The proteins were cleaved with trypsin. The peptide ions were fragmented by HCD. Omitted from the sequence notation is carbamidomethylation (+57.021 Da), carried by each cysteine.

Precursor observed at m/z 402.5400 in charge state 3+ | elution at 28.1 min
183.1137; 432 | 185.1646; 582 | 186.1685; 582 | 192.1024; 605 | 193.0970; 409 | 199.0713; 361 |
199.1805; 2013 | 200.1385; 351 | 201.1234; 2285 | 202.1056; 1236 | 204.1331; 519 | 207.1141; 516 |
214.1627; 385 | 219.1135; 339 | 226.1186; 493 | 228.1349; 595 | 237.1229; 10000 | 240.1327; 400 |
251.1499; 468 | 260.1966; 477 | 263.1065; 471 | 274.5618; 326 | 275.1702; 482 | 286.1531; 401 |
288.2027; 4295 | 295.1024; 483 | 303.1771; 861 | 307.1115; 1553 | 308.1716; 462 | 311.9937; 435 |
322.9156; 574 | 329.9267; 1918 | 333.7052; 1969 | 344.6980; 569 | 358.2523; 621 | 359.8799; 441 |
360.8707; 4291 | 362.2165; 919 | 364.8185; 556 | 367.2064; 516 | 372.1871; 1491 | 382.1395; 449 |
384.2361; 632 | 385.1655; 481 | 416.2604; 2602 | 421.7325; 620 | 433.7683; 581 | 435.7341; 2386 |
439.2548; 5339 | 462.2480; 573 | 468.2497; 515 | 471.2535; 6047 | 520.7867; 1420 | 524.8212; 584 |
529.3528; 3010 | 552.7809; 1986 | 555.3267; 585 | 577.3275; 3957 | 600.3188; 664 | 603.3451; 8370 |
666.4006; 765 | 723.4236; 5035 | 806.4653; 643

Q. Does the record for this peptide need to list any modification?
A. Yes, the peptide is modified: oxidation on M4.

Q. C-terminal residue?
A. Arginine, R.

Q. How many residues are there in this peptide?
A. The peptide has 10 residues.

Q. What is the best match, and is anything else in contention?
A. TYAM[+15.9949]GHLIQR - firm, 99%

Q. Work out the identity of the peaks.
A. 237.1229: a2 | 286.1531: y2-NH3 | 303.1771: y2 | 308.1716: GHL internal | 333.7052: y5++ | 362.2165: y6++ | 382.1395: YAM[+15.9949] internal | 416.2604: y3 | 435.7341: y7++ | 439.2548: y8-CH4SO++ | 471.2535: y8++ | 520.7867: y9-CH4SO++ | 552.7809: y9++ | 666.4006: y5 | 723.4236: y6 | 806.4653: y7-CH4SO

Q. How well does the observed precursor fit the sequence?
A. Computed m/z 402.5414, giving -3.4 ppm error.